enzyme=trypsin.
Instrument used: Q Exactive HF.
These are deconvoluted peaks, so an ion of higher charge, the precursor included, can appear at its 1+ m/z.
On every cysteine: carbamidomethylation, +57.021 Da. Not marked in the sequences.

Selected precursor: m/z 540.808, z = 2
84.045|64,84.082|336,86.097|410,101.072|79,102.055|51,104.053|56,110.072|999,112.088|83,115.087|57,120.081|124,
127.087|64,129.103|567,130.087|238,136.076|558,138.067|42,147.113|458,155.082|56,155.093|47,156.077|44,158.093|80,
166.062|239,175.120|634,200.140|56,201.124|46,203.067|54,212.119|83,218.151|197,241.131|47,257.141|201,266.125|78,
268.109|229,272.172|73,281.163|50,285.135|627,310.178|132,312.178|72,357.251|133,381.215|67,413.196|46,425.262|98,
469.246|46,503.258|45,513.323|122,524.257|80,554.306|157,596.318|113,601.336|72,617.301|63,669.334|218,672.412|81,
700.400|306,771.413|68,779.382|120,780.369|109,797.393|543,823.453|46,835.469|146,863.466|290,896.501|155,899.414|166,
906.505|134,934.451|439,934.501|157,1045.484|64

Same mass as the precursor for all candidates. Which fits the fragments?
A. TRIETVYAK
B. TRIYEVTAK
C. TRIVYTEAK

A; TRIETVYAK.

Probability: 99%
Assigned peaks:
84.045 immonium E-18
84.082 immonium K-17
86.097 immonium L/I
102.055 immonium E
112.088 immonium R-17
129.103 y1-18
130.087 y1-17
136.076 immonium Y
147.113 y1
200.140 y2-18
201.124 y2-17
218.151 y2
241.131 b2-17
381.215 y3
601.336 b5
700.400 b6
823.453 y7
835.469 a7
863.466 b7
906.505 a8
934.501 b8